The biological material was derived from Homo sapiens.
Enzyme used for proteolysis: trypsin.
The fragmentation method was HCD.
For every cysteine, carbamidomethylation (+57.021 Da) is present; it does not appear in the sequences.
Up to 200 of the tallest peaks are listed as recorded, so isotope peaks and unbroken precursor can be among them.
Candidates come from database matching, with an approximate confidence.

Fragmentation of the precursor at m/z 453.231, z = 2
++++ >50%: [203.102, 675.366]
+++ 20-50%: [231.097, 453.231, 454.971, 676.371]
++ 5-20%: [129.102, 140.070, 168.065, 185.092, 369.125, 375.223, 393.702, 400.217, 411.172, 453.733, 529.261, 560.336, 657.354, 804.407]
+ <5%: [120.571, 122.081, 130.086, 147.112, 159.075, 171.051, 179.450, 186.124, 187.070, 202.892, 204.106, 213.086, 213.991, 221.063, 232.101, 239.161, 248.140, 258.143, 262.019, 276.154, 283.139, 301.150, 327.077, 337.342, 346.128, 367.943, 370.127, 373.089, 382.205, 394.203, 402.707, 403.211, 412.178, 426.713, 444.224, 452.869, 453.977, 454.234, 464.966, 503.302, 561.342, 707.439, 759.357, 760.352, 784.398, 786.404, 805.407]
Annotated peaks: 147.11 (y1 +K); 276.15 (y2 +E); 375.22 (y3 +V); 560.34 (y5 +GK); 675.37 (y6 +D); 804.41 (y7 +E); 402.71 (y7(2+)); 231.10 (b2 +TE); 346.13 (b3 +D); 759.36 (b7); 129.10 (y1-H2O); 130.09 (y1-NH3); 258.14 (y2-H2O); 657.35 (y6-H2O); 786.40 (y7-H2O); 393.70 (y7-H2O(2+)); 213.09 (b2-H2O); 203.10 (a2); 444.22 (parent-H2O(2+)); 453.23 (parent(2+)); 186.12 (internal GK); 301.15 (internal DGK); 400.22 (internal DGKV); 204.11 (a2 isotope); 232.10 (b2 isotope); 394.20 (y7-H2O(2+) isotope); 403.21 (y7(2+) isotope); 453.73 (parent(2+) isotope); 454.23 (parent(2+) 2nd isotope); 561.34 (y5 isotope); 676.37 (y6 isotope); 805.41 (y7 isotope)
Possible identities:
1. TEDGKVEK 99%
Modifications: none; Protein match: Vacuolar protein sorting-associated protein 26A (VPS26A, O75436); Organism: Homo sapiens